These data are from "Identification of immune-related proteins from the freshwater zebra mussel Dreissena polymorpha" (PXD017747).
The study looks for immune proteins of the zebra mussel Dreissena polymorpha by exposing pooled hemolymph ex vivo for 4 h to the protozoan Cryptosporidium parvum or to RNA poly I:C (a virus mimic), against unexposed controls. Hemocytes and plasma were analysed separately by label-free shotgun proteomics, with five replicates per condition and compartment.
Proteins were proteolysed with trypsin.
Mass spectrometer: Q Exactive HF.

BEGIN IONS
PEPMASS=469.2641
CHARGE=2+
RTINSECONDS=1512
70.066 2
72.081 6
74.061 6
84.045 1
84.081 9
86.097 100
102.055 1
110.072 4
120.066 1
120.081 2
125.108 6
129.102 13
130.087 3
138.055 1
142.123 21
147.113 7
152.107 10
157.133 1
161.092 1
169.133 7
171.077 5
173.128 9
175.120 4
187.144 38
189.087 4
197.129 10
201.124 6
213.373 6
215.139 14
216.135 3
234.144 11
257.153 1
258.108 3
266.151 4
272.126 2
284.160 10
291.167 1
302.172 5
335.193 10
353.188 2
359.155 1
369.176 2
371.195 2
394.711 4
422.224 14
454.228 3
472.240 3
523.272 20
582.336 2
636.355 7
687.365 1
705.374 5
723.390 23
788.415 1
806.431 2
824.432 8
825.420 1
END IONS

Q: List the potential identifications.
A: LTSLTSTSK (very strong)

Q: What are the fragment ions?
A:
  74.061 immonium T
  84.081 immonium K-NH3
  86.097 immonium L/I
  129.102 y1-H2O
  130.087 y1-NH3
  147.113 y1
  161.092 int TS-CO
  171.077 int TS-H2O
  173.128 int SL-CO
  187.144 a2
  189.087 int TS
  197.129 b2-H2O
  201.124 int SL
  215.139 b2
  216.135 y2-H2O
  234.144 y2
  284.160 b3-H2O
  302.172 b3
  335.193 y3
  353.188 y7-H2O^2
  422.224 y4
  523.272 y5
  636.355 y6
  705.374 y7-H2O
  723.390 y7
  806.431 y8-H2O
  824.432 y8

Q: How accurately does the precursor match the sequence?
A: Theoretical m/z = 469.2637, thus error = +0.9 ppm.

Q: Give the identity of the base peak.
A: m/z 86.097 is assigned as immonium L/I, that is, the immonium ion of leucine or isoleucine.

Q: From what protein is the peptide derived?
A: Uncharacterized protein (DPMN_186528, A0A9D4DNF8), residues 31 to 39; number of other genes with the same peptide: 1.

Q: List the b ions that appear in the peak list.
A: b2 and b3.